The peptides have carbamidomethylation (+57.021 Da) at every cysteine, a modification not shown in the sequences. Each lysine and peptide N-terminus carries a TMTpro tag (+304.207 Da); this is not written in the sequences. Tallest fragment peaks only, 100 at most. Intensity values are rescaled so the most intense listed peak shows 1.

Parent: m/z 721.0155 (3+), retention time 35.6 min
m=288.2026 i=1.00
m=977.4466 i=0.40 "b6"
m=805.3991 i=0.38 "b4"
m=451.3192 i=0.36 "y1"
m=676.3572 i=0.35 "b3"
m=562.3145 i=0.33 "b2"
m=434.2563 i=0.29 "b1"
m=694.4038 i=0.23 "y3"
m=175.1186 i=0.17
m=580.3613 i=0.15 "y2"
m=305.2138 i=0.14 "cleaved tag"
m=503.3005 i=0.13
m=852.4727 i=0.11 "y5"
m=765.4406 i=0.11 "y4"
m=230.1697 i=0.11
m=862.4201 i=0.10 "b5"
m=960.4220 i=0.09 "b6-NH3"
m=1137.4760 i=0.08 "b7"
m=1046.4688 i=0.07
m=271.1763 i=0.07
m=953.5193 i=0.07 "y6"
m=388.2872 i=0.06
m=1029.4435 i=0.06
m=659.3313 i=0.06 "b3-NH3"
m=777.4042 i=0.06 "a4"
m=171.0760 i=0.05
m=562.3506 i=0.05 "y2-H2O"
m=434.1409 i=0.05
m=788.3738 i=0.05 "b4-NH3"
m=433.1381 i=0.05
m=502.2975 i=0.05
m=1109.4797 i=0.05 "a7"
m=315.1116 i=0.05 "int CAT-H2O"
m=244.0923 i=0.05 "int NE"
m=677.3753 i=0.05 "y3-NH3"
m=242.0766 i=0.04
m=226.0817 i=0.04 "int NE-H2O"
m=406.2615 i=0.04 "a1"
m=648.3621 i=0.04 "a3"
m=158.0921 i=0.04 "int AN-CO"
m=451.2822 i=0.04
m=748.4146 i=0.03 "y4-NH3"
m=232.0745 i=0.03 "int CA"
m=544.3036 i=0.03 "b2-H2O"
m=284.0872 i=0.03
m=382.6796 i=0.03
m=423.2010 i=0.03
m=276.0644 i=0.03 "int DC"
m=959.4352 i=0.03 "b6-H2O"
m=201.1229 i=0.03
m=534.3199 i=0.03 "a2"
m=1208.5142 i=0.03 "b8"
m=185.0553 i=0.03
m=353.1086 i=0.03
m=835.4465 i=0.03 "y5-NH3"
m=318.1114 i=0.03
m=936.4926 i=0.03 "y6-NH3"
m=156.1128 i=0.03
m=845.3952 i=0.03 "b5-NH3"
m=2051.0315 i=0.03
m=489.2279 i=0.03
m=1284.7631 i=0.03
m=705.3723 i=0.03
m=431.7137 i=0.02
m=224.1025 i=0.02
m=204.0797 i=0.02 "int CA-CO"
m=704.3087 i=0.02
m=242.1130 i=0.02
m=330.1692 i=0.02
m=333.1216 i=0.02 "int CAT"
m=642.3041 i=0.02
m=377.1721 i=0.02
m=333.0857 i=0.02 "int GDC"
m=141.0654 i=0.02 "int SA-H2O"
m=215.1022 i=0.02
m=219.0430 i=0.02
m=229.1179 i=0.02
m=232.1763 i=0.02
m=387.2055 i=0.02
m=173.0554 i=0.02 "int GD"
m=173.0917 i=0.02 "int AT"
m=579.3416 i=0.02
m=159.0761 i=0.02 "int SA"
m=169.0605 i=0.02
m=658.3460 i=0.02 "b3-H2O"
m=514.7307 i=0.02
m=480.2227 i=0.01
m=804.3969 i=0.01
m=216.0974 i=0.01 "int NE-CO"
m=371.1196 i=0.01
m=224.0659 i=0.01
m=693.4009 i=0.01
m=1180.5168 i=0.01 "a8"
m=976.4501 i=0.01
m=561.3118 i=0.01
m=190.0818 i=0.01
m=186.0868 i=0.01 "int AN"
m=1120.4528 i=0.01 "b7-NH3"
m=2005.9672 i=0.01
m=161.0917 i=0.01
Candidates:
1. EQNEGDCATSANEK	confident, 99%
Modified residues: only the fixed ones
Monoisotopic mass: 2160.0250 Da
Matched intensity: 61%
Bond coverage: 13 of 13
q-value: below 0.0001
Protein: Large ribosomal subunit protein uL10m (Mrpl10, Q3TBW2)
Taxon: Mus musculus
Precursor neutral mass: 2160.025 Da

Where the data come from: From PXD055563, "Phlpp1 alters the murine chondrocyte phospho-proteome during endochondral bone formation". Material from Mus musculus was analysed. Cleavage enzyme: trypsin. MS/MS acquired on Orbitrap Fusion Lumos.